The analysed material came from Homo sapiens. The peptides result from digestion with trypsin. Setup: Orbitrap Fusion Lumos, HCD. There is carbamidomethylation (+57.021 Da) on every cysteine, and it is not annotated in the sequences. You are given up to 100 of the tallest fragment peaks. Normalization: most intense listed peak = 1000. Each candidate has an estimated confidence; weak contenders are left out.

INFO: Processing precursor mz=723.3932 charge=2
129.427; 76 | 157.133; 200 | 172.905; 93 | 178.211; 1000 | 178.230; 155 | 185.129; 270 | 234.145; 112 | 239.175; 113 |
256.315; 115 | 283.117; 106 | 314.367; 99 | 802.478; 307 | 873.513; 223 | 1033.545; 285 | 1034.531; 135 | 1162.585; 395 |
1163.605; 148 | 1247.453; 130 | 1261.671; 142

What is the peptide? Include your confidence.
AIVECAGGK(gg)VLSK (confidence 98%)

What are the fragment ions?
234.145,y2
802.478,y7
873.513,y8
1033.545,y9
1162.585,y10
1261.671,y11
185.129,b2
157.133,a2

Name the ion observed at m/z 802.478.
At m/z 802.478 the ion is y7, which denotes the last 7 residues (GGKVLSK), charge 1+.

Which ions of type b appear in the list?
b2.

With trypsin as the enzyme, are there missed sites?
No site was missed.

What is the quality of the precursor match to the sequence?
m/z (calc) = 723.3927; error = +0.7 ppm.